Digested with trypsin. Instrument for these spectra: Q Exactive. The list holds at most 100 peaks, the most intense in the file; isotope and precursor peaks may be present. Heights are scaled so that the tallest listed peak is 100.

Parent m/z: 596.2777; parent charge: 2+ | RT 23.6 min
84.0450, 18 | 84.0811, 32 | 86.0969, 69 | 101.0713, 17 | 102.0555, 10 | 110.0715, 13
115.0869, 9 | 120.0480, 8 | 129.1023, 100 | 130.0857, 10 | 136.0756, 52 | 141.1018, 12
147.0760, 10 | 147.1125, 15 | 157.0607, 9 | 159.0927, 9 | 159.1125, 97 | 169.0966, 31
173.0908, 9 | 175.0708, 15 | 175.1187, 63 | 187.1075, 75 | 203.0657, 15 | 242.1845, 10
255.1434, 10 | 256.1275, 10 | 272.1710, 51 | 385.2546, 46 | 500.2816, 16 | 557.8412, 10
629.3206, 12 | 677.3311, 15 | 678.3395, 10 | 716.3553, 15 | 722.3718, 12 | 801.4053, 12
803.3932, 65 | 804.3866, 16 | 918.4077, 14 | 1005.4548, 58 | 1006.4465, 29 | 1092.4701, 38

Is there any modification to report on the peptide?
Nope.

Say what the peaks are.
175.1187 is y1, 272.1710 is y2, 385.2546 is y3, 500.2816 is y4, 629.3206 is y5, 716.3553 is y6, 803.3932 is y7, 918.4077 is y8, 1005.4548 is y9, 1092.4701 is y10, 187.1075 is b2, 255.1434 is y2-NH3, 169.0966 is b2-H2O, 256.1275 is b3-H2O, 159.1125 is a2, 147.0760 is internal SS-CO, 157.0607 is internal SS-H2O, 175.0708 is internal SS, 203.0657 is internal SD, 84.0450 is Imm-E-H2O, 86.0969 is Imm-L/I, 102.0555 is Imm-E

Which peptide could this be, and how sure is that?
VSSDSSEDLPR (prob. 0.99)